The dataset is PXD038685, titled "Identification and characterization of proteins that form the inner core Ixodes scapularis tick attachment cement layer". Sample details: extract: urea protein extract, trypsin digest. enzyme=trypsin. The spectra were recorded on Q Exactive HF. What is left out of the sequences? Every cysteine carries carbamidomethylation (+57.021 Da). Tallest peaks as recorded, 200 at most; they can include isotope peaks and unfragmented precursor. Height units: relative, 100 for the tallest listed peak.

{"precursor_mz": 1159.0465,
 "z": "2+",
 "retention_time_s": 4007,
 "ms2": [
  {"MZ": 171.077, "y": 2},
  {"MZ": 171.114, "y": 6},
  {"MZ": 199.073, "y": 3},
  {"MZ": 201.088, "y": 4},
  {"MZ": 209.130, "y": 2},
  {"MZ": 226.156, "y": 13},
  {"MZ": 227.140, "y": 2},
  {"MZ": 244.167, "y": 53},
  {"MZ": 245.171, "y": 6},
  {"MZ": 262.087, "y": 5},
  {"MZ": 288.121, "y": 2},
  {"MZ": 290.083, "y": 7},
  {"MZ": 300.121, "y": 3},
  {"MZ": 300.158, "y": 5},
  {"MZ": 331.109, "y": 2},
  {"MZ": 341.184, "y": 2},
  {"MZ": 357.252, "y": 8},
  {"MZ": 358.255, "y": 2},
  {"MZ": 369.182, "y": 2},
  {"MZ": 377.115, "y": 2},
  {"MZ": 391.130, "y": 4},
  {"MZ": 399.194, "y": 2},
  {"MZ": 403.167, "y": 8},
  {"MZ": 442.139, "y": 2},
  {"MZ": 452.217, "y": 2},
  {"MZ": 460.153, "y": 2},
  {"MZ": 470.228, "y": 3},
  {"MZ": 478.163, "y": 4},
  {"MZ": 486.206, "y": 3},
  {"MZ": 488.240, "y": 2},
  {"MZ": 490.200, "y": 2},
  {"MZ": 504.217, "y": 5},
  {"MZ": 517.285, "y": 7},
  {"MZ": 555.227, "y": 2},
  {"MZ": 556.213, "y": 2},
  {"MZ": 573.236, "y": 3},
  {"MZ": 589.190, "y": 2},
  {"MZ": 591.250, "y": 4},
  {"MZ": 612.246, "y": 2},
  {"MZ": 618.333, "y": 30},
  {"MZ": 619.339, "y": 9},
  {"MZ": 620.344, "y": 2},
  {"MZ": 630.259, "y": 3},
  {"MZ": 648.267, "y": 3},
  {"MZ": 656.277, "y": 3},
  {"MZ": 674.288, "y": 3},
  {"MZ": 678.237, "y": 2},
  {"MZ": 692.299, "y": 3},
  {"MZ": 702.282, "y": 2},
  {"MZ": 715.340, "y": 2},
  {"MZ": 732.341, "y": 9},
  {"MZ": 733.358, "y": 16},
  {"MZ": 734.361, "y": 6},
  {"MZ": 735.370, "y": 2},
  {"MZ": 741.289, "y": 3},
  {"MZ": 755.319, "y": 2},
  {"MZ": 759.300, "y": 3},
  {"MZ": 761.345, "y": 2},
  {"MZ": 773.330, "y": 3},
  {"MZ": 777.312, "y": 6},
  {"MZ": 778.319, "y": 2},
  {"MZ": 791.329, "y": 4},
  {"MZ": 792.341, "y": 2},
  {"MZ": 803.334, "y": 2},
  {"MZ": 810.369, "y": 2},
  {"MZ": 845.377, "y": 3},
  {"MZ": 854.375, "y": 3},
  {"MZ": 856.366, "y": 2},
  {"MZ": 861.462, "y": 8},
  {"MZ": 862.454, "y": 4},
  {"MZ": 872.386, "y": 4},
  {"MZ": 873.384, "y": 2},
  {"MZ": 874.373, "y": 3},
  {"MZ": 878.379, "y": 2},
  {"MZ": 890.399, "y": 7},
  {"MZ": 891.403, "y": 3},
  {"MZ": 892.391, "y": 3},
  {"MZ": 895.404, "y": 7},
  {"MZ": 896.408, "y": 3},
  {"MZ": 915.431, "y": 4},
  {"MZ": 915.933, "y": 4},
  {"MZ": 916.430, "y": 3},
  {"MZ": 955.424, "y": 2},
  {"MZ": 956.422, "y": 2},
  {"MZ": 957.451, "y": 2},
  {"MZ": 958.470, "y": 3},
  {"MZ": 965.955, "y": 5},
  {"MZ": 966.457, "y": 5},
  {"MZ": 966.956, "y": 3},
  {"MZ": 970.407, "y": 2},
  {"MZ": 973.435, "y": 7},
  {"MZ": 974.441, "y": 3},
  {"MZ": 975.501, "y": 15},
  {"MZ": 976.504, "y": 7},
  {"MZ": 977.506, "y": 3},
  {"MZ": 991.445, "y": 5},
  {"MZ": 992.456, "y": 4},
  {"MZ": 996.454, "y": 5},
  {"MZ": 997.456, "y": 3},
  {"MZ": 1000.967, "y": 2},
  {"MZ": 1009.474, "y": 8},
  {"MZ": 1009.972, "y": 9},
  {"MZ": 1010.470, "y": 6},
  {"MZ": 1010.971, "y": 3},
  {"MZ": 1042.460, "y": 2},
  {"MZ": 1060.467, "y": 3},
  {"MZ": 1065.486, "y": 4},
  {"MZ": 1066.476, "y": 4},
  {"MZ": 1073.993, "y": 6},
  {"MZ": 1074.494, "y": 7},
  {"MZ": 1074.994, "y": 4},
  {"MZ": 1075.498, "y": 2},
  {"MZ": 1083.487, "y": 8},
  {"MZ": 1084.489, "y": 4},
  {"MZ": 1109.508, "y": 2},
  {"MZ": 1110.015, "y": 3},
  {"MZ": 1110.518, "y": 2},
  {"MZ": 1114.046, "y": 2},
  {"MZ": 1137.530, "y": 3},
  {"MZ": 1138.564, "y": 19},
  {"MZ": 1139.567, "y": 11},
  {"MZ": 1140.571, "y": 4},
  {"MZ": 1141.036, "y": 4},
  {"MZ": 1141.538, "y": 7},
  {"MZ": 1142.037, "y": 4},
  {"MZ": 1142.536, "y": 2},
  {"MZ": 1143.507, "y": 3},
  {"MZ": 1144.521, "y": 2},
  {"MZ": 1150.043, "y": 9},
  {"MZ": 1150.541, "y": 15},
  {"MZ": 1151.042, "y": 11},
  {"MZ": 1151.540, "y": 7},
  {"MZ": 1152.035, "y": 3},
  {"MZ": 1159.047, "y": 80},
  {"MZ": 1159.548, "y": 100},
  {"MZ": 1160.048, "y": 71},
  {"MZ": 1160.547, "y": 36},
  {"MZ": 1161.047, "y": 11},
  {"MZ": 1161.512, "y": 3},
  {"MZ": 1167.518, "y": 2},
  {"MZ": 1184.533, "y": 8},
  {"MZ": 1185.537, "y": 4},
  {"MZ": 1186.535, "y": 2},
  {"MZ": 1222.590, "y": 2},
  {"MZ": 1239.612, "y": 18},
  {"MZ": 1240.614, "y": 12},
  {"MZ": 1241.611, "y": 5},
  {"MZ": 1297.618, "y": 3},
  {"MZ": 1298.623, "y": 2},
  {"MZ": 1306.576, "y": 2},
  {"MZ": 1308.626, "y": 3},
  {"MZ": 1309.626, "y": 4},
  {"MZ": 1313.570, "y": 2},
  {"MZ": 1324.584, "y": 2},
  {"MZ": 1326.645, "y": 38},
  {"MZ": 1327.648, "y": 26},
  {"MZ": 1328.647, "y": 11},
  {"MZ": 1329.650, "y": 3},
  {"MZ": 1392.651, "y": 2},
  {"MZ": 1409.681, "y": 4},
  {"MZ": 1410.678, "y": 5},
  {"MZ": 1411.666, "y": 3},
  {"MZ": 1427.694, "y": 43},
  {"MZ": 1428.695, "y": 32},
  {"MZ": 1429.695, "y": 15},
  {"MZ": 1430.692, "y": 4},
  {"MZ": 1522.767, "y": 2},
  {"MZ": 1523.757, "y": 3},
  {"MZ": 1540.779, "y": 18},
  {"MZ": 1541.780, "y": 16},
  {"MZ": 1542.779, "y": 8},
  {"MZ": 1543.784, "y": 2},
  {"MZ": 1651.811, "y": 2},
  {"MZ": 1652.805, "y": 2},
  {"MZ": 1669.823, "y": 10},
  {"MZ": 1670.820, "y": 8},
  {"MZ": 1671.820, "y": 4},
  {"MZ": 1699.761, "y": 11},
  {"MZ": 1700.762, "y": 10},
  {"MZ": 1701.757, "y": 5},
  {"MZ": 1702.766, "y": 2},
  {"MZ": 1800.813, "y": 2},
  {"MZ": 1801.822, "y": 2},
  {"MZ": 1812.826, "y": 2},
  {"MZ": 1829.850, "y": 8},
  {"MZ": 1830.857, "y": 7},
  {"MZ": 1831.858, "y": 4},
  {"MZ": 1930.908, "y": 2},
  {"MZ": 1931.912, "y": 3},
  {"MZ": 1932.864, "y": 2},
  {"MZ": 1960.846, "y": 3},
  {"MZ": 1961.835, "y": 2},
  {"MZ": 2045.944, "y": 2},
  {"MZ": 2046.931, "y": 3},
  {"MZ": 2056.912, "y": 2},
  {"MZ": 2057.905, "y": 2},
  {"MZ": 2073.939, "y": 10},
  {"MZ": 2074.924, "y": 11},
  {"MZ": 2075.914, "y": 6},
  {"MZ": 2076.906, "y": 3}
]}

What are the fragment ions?
ion	m/z
y2 +PK	244.167
y3 +L	357.252
y4 +C	517.285
y5 +T	618.333
y6 +D	733.358
y7 +K	861.462
y8 +N	975.501
y9 +Y	1138.564
y10 +T	1239.612
y11 +S	1326.645
y12 +T	1427.694
y13 +L	1540.779
y14 +E	1669.823
y15 +C	1829.850
y15++	915.431
y16 +T	1930.908
y16++	965.955
y17++ +S	1009.474
y18++ +E	1073.993
y19++ +A	1109.508
b2 +VA	171.114
b3 +E	300.158
b5 +ST	488.240
b6 +C	648.267
b7 +E	777.312
b8 +L	890.399
b9 +T	991.445
b15	1699.761
b16 +T	1800.813
b17 +C	1960.846
b18 +L	2073.939
y2-H2O	226.156
y2-NH3	227.140
y8-NH3	958.470
y10-NH3	1222.590
y11-H2O	1308.626
y11-NH3	1309.626
y12-H2O	1409.681
y12-NH3	1410.678
y13-H2O	1522.767
y13-NH3	1523.757
y14-H2O	1651.811
y15-NH3	1812.826
y17-NH3++	1000.967
y18-NH3++	1065.486
b4-H2O	369.182
b5-H2O	470.228
b6-H2O	630.259
b7-H2O	759.300
b8-H2O	872.386
b9-H2O	973.435
b10-H2O	1060.467
b11-H2O	1161.512
b12-H2O	1324.584
b16-NH3++	892.391
b18-NH3	2056.912
precursor-H2O++	1150.043
precursor-NH3++	1150.541
precursor++	1159.047
int(AE)	201.088
int(TC)	262.087
int(AES)	288.121
int(CE)	290.083
int(DTC)	377.115
int(TCE)	391.130
int(CEL)	403.167
int(ESTC)	478.163
int(DTCL)	490.200
int(TCEL)	504.217
y2 iso1	245.171
y3 iso1	358.255
y5 iso1	619.339
y5 iso2	620.344
y6 iso1	734.361
y6 iso2	735.370
b7 iso1	778.319
b8-H2O iso1	873.384
b8 iso1	891.403
y15++ iso1	915.933
y15++ iso2	916.430
y16++ iso1	966.457
y16++ iso2	966.956
b9-H2O iso1	974.441
y8 iso1	976.504
y8 iso2	977.506
b9 iso1	992.456
y17++ iso1	1009.972
y17++ iso2	1010.470
y17++ iso3	1010.971
y18++ iso1	1074.494
y18++ iso2	1074.994
y18++ iso3	1075.498
y19++ iso1	1110.015
y19++ iso2	1110.518
y9 iso1	1139.567
y9 iso2	1140.571
precursor-NH3++ iso1	1151.042
precursor-NH3++ iso2	1151.540
precursor-NH3++ iso3	1152.035
precursor++ iso1	1159.548
precursor++ iso2	1160.048
precursor++ iso3	1160.547
y10 iso1	1240.614
y10 iso2	1241.611
y11 iso1	1327.648
y11 iso2	1328.647
y11 iso3	1329.650
y12 iso1	1428.695
y12 iso2	1429.695
y12 iso3	1430.692
y13 iso1	1541.780
y13 iso2	1542.779
y13 iso3	1543.784
y14-H2O iso1	1652.805
y14 iso1	1670.820
y14 iso2	1671.820
b15 iso1	1700.762
b15 iso2	1701.757
b15 iso3	1702.766
b16 iso1	1801.822
y15 iso1	1830.857
y15 iso2	1831.858
y16 iso1	1931.912
b17 iso1	1961.835
b18-NH3 iso1	2057.905

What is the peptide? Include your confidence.
VAESTCELTSTYNKDTCLPK
Chance of being right: 99%
Next best: none in contention

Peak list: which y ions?
y2, y3, y4, y5, y6, y7, y8, y9, y10, y11, y12, y13, y14, y15, y16, y17, y18 and y19.

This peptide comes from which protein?
Salivary cystatin-L (IscW_ISCW018603, B7PKZ2, Ixodes scapularis), residues 84 to 103 (not unique: other genes encoding it, 1).

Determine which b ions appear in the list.
b2, b3, b5, b6, b7, b8, b9, b15, b16, b17 and b18.

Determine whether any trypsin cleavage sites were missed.
1 altogether: after K14.